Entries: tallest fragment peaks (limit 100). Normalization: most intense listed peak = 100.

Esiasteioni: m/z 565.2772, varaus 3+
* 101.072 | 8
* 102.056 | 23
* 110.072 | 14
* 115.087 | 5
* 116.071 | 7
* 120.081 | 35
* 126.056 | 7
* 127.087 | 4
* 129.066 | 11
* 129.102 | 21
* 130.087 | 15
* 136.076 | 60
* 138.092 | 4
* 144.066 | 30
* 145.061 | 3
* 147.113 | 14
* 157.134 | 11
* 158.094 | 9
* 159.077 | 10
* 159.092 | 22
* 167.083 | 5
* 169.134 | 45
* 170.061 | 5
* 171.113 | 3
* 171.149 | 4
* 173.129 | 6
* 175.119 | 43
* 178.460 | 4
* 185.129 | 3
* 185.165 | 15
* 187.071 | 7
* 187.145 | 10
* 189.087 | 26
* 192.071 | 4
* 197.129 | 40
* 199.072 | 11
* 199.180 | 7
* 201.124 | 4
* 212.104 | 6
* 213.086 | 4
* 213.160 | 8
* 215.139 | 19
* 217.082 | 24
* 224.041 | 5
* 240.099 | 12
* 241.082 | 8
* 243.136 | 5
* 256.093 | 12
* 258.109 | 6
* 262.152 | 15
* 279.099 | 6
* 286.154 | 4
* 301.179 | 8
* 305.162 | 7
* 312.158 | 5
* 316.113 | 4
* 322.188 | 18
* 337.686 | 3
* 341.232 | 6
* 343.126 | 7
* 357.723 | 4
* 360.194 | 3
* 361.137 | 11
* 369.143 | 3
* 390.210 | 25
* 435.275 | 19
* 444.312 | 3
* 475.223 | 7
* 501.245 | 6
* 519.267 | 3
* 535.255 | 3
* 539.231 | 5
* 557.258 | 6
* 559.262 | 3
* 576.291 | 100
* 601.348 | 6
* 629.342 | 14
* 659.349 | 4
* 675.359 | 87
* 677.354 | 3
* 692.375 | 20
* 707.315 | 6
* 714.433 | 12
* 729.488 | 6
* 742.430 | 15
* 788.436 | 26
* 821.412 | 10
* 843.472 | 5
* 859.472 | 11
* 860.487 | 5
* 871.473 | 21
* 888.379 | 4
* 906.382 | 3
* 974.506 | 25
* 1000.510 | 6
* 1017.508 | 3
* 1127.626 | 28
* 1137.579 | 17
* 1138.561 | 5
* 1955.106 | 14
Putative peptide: DTGSPVYN(+0.98)AIVWQSR, 99%
Calculated monoisotopic mass: 1692.8107 Da; Error: -0.6 ppm; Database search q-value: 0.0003; Organism: Bacillus subtilis; Measured neutral mass: 1692.810 Da; Residues whose order the peaks leave open: D1-T2, G3-S4, P5-V6
Interpreted peaks:
101.07: Q immonium
136.08: Y immonium
145.06: int. GS
157.13: int. AI-CO
158.09: y1-NH3
159.08: int. TG
159.09: W immonium
169.13: int. PV-CO
175.12: y1
185.13: int. AI
185.17: int. IV-CO
187.07: int. N(+0.98)A
189.09: a2
197.13: int. PV
199.07: b2-H2O
213.16: int. IV
217.08: b2
256.09: b3-H2O
262.15: y2
279.10: int. YN(+0.98)
286.15: int. VW
343.13: b4-H2O
360.19: int. PVY
361.14: b4
390.21: y3
475.22: int. PVYN(+0.98)
501.25: int. VWQS
557.26: b6
559.26: y4-NH3
576.29: y4
675.36: y5
788.44: y6
859.47: y7
888.38: b9-H2O
906.38: b9
974.51: y8
1137.58: y9

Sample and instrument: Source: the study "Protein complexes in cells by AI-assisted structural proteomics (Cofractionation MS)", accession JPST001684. Biological source: Bacillus subtilis subsp. subtilis str. 168. Recorded for this sample: strain: 168. Peptides were generated by digestion with trypsin. The instrument in this experiment was Q Exactive.